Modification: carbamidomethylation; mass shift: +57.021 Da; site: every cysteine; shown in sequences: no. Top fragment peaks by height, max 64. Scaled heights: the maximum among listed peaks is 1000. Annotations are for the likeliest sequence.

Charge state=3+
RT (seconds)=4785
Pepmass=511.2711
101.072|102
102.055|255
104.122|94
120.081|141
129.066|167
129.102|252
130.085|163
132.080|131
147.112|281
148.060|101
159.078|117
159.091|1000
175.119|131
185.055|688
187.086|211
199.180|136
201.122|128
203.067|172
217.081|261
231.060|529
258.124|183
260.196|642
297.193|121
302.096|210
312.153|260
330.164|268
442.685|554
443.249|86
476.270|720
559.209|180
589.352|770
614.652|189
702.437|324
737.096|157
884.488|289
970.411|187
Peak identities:
101.072: internal AG-CO
102.055: Imm-E
129.066: internal AG
129.102: y(1)-H2O
130.085: y(1)-NH3
147.112: y(1)
159.091: Imm-W
201.122: internal LS
203.067: a(2)
217.081: internal SE
231.060: b(2)
258.124: internal AW
260.196: y(2)
302.096: b(3)
312.153: internal LSE-H2O
330.164: internal LSE
443.249: internal ILSE
476.270: y(4)
559.209: b(5)
589.352: y(5)
702.437: y(6)
Match: DDAWAGTIILSELK 99%
PTMs: none | Elemental formula: C69H110N16O23 | Calculated mass: 1530.7930 Da | Precursor error: -1.0 ppm | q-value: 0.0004 | Precursor neutral mass: 1530.791 Da | Order taken from the database: W4-A5, G6-I8, S11-E12

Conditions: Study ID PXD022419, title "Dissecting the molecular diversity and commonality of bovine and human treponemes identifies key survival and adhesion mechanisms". The proteins were cleaved with trypsin. Measurements were performed with Q Exactive as the instrument.